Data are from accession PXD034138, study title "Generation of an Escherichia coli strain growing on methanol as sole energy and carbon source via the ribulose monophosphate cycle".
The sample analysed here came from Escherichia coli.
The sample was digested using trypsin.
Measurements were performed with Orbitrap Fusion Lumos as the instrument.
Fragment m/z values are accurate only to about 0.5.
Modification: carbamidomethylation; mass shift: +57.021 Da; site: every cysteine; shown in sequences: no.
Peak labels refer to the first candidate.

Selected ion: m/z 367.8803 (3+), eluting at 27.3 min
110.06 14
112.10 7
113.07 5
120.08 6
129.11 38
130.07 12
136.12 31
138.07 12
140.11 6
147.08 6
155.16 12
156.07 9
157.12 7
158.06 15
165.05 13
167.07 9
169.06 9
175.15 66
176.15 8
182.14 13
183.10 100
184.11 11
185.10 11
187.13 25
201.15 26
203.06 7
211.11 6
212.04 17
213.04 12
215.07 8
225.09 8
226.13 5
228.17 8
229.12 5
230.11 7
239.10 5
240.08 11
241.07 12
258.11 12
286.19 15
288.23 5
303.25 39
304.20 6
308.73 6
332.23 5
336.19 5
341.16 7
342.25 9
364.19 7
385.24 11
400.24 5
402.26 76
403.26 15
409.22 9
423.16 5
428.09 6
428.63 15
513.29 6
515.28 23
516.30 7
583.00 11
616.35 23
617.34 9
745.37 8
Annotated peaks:
y3 402.26
y1 175.15
y2 303.25
a2 201.15
y4 515.28
y5 616.35
y1-NH3 158.06
y3 isotope 403.26
y4²⁺ 258.11
y3-NH3 385.24
y5 isotope 617.34
y6 745.37
y4 isotope 516.30
b2-H2O 211.11
y5²⁺ 308.73
b7²⁺ 400.24
Best hit: EVQETIVKR
Reliability: 0.99
Runners-up: n/a
Mods: none | Chemical formula: C47H84N14O16 | Error: +0.1 ppm | Share of listed intensity explained: 38% | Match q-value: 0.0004 | Protein match: Nicotinate phosphoribosyltransferase (pncB, Q8XDE8) | Position in protein: 183-191 | Measured neutral mass: 1100.619 Da